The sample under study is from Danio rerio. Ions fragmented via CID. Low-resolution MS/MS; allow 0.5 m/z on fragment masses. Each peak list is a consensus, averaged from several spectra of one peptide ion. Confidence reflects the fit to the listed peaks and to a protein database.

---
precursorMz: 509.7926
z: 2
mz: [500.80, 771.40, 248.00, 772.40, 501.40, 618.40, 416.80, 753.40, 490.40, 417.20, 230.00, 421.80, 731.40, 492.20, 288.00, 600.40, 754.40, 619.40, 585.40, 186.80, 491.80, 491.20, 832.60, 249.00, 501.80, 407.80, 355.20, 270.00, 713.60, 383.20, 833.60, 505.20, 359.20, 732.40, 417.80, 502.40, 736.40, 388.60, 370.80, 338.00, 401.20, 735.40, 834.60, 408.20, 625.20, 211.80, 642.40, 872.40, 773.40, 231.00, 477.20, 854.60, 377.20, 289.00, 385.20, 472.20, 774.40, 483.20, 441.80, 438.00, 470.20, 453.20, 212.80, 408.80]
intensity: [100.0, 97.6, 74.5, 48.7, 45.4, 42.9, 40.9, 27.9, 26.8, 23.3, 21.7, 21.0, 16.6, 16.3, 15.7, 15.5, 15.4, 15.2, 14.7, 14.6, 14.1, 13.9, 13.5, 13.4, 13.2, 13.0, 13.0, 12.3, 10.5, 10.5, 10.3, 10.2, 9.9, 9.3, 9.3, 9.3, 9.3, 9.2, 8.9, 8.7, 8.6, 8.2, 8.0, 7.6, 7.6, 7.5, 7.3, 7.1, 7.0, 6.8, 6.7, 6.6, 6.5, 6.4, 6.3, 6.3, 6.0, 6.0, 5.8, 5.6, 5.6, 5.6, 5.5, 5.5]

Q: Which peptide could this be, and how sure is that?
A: GETIKLETK 99%

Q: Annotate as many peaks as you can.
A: 248.00 (y2), 270.00 (b3-H2O), 288.00 (b3), 359.20 (y3-H2O), 377.20 (y3), 383.20 (b4-H2O), 401.20 (b4), 416.80 (y7^2), 490.40 (y4), 500.80 (parent-H2O^2), 618.40 (y5), 619.40 (y5+i), 625.20 (b6-NH3), 642.40 (b6), 731.40 (y6), 732.40 (y6+i), 753.40 (b7-H2O), 771.40 (b7), 772.40 (b7+i), 832.60 (y7), 854.60 (b8-H2O), 872.40 (b8)